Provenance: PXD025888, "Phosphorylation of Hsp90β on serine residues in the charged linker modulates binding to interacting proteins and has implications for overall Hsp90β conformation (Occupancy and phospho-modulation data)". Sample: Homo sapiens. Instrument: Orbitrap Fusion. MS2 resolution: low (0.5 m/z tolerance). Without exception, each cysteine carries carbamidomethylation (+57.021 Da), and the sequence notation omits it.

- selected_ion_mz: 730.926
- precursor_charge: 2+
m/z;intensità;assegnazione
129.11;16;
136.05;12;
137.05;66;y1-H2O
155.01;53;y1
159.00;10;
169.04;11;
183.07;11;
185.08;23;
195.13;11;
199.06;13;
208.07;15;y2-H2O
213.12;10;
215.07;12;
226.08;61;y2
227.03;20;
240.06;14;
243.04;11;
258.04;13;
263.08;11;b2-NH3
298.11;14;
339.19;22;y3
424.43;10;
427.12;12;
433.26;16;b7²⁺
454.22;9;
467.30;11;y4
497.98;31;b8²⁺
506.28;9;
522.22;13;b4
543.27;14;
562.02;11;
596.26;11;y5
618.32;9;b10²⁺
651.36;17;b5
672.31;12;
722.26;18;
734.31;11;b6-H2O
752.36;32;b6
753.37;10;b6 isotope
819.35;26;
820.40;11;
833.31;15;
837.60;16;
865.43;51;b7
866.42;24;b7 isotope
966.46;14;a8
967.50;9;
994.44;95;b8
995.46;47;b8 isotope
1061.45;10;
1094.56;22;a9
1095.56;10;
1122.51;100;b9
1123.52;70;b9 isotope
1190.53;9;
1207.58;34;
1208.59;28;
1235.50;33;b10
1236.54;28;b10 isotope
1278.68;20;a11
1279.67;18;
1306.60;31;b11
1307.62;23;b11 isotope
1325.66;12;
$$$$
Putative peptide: IR[Label:13C(6)15N(4)]LEETLEQLAK[Label:13C(6)15N(2)]
Confidence in the match: almost certain
Modifications: a heavy SILAC label on R2 and a heavy SILAC label on K12
Elemental formula: C51[13C]12H111N11[15N]6O21
Theoretical neutral mass: 1459.8365 Da
Matched intensity: 66%
Bonds covered: 8 of 11
From protein: Oxysterol-binding protein 1 (OSBP, P22059)
Position in protein: 302-313
Observed mass: 1459.837 Da
Residues whose order the peaks leave open: I1-E4